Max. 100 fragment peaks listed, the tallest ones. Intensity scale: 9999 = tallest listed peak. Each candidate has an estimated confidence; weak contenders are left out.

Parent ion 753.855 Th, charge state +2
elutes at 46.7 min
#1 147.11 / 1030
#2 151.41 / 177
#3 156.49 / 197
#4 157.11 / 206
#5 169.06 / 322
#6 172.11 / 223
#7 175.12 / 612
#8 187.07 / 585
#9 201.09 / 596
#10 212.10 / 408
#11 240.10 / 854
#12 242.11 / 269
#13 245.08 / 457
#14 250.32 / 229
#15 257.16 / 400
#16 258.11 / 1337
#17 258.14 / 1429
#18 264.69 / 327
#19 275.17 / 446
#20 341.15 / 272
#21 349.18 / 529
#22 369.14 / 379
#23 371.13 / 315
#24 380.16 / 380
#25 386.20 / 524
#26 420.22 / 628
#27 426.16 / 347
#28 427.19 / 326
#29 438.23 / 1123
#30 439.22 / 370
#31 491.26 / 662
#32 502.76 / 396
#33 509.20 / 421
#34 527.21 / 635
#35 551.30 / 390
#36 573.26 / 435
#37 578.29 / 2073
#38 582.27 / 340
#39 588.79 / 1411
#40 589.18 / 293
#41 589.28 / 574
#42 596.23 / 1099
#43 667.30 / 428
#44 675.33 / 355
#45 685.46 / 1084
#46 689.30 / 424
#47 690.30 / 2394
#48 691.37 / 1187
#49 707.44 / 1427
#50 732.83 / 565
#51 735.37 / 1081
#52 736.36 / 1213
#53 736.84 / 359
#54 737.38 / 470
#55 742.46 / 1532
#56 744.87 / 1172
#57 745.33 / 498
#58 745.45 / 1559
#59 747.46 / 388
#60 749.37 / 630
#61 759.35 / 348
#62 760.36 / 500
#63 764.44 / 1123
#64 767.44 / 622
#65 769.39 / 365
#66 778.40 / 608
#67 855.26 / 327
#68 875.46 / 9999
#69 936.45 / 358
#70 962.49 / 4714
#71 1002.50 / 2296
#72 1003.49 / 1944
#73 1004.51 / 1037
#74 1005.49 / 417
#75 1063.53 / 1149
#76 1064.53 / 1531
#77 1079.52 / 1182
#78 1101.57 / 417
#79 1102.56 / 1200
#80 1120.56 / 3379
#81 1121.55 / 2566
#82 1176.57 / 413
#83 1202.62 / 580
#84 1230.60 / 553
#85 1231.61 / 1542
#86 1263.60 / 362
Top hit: EGAEGTSPSLSAASSR
Chance of being right: 0.99
Modified residues: none
Calculated monoisotopic mass: 1505.6958 Da
Matched intensity: 46%
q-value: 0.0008
Protein: AFG2 AAA ATPase homolog A (Afg2a, A0A8I6A2A6)
Protein positions: 12-27
Precursor neutral mass: 1505.695 Da
Residues the ladder does not order: E1-G2
Assignments:
  157.11 y1-H2O
  169.06 b2-H2O
  175.12 y1
  187.07 b2
  201.09 int(AE)
  240.10 b3-H2O
  258.11 b3
  349.18 y3
  369.14 b4-H2O
  420.22 y4
  426.16 b5-H2O
  438.23 y9++
  491.26 y5
  527.21 b6-H2O
  578.29 y6
  691.37 y7
  745.33 precursor-NH3++
  778.40 y8
  875.46 y9
  962.49 y10
  1063.53 y11
  1064.53 y11 13C
  1102.56 y12-H2O
  1120.56 y12
  1231.61 y13-H2O

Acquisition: The biological source of the sample is Rattus norvegicus. The protease used was trypsin. Spectra were recorded on Q Exactive using HCD fragmentation.